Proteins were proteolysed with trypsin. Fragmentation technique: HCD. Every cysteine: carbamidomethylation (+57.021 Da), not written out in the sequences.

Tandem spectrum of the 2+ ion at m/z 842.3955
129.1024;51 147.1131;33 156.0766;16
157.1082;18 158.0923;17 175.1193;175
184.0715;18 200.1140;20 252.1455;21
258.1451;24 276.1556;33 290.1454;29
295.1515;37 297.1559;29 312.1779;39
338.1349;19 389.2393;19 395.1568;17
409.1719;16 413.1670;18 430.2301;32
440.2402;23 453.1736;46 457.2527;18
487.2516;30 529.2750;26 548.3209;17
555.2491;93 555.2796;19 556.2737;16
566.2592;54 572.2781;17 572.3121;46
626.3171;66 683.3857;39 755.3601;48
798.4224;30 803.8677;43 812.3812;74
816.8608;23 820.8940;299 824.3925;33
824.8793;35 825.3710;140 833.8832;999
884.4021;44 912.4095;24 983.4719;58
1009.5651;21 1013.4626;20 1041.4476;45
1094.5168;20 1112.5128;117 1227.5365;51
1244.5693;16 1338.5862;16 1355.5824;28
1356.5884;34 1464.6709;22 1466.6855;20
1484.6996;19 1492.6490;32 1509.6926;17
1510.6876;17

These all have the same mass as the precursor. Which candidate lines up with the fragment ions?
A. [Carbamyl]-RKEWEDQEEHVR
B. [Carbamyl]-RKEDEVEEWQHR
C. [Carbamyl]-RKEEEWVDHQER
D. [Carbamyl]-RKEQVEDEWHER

The answer is B, [Carbamyl]-RKEDEVEEWQHR.

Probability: 0.99
Peak annotations:
ion	m/z
y1-H2O	157.1082
y1-NH3	158.0923
y1	175.1193
b1	200.1140
int. KE	258.1451
y2-NH3	295.1515
y2	312.1779
y3	440.2402
b3	457.2527
b4-NH3	555.2491
b4	572.2781
y4	626.3171
y5	755.3601
prec-NH3(2+)	833.8832
y6	884.4021
b7-NH3	912.4095
y7	983.4719
b8-NH3	1041.4476
y8-H2O	1094.5168
y8	1112.5128
y9	1227.5365
b9	1244.5693
y10-H2O	1338.5862
b10-NH3	1355.5824
y10	1356.5884
y11-H2O	1466.6855
y11	1484.6996
b11-NH3	1492.6490
b11	1509.6926
b11+i	1510.6876